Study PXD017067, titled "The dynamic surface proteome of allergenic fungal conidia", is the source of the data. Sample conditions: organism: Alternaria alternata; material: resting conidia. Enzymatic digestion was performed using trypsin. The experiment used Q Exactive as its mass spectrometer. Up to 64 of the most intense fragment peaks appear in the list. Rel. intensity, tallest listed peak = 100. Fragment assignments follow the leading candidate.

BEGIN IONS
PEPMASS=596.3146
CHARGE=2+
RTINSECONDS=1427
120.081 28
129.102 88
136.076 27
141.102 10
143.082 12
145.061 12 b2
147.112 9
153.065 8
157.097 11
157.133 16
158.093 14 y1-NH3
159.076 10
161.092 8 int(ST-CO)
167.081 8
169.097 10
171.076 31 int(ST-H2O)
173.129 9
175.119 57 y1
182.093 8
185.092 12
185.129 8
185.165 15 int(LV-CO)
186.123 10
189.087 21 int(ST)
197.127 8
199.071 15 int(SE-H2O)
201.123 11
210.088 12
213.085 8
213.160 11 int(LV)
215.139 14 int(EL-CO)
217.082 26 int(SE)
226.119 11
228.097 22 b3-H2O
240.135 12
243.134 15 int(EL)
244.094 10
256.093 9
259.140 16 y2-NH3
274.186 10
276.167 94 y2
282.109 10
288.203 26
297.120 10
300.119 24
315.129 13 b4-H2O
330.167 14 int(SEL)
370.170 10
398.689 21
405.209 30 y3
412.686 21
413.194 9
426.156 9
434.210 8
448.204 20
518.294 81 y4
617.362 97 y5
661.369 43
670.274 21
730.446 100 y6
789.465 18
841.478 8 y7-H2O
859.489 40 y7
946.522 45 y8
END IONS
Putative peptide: GSTSELVIETR (99%)
Mods: none | Molecular formula: C49H86N14O20 | Precursor mass error: +0.3 ppm | Explained intensity: 56% | Precursor neutral mass: 1190.615 Da | Specificity: one end was not made by the enzyme